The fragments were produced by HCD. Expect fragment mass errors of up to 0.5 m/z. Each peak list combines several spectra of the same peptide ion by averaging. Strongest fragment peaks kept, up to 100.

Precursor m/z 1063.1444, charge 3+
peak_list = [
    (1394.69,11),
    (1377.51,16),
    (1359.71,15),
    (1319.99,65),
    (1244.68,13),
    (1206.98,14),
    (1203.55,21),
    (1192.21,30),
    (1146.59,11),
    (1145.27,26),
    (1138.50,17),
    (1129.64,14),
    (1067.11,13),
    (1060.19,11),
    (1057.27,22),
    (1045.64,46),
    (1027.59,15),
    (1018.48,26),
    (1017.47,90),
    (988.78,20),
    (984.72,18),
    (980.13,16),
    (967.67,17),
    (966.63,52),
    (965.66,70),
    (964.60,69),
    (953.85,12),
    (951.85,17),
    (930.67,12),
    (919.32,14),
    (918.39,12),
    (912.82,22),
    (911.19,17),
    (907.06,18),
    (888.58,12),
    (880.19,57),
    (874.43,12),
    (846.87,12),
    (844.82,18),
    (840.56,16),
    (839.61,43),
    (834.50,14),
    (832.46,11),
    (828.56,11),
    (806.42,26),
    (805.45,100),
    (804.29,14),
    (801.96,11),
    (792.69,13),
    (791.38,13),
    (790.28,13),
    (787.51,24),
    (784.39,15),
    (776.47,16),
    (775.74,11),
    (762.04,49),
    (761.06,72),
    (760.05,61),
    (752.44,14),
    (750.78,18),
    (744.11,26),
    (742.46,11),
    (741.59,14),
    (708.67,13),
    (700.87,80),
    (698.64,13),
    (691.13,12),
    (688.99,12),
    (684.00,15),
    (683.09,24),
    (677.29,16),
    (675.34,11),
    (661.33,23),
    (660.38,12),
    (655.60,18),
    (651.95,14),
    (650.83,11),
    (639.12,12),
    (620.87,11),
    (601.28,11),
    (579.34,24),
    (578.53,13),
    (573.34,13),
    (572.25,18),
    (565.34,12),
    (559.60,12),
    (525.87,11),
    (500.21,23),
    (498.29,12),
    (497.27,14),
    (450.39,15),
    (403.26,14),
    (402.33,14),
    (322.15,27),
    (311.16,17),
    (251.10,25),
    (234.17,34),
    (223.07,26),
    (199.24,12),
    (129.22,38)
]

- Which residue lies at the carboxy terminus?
  Lysine, i.e. K.

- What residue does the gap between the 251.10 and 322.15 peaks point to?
  Spacing 71.05 -> alanine (A), residue mass 71.04.

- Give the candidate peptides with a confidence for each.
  {"SYALDPEHNEEQSSIQDVKPDPEETDSK": "99%"}

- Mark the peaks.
  805.45	y7
1017.47	y9
1319.99	y23++
880.19	y23+++
129.22	y1-H2O
234.17	y2
1192.21	b21++
322.15	b3
1018.48	y9 isotope
806.42	y7 isotope
251.10	b2
579.34	y5
1057.27	precursor-H2O+++
1138.50	b10-H2O or y20++
1359.71	y12
1244.68	y11

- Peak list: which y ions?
  y2, y5, y7, y9, y11, y12 and y23.

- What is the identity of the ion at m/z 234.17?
  At m/z 234.17: y2, corresponding to the last 2 residues (SK), charge 1+.